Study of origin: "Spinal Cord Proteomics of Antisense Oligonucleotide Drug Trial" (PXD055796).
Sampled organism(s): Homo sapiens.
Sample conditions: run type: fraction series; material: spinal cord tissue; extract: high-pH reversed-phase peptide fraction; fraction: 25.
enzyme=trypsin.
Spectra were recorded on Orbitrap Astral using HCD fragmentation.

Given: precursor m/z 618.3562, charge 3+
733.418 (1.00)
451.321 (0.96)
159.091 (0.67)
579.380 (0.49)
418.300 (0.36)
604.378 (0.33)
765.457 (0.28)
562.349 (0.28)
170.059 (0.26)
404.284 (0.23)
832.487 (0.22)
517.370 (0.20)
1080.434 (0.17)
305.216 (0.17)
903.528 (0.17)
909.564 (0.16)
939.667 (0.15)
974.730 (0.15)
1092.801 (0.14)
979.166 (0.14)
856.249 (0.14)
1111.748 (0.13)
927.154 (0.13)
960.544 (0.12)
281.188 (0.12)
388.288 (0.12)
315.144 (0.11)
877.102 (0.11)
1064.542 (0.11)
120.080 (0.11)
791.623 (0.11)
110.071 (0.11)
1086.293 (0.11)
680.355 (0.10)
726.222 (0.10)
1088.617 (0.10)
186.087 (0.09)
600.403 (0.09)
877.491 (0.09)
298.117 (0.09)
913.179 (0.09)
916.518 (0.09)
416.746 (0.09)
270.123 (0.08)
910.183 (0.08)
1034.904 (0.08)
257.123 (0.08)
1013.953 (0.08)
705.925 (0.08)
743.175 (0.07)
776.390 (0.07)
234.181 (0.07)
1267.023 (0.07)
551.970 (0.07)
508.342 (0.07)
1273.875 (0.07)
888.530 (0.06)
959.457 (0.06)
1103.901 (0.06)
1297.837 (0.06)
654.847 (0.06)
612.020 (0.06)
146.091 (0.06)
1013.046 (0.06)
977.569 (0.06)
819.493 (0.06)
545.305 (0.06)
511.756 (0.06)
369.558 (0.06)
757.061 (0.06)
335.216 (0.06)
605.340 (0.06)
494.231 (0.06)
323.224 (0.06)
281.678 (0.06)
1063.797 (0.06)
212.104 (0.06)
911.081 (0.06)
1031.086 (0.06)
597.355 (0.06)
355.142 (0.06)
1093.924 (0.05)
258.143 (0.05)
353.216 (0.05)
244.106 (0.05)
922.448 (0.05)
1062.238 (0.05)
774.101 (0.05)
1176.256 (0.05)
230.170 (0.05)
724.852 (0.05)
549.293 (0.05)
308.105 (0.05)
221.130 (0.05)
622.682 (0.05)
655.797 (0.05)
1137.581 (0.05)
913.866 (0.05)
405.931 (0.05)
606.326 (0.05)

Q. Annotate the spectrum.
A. 733.418 (b3) | 451.321 (y1) | 159.091 (Imm-W) | 579.380 (y2) | 418.300 (b1) | 604.378 (b2) | 765.457 (y3) | 562.349 (y2-NH3) | 832.487 (b4) | 305.216 (whole tag) | 903.528 (b5) | 960.544 (b6) | 315.144 (int. QW) | 1088.617 (b7) | 186.087 (int. GQ) | 257.123 (int. AGQ) | 281.678 (y2-NH3 2+)

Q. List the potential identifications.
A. (tmtpro)-LWEVAGQWQK(tmtpro)
Confidence: 0.99
Alternatives: -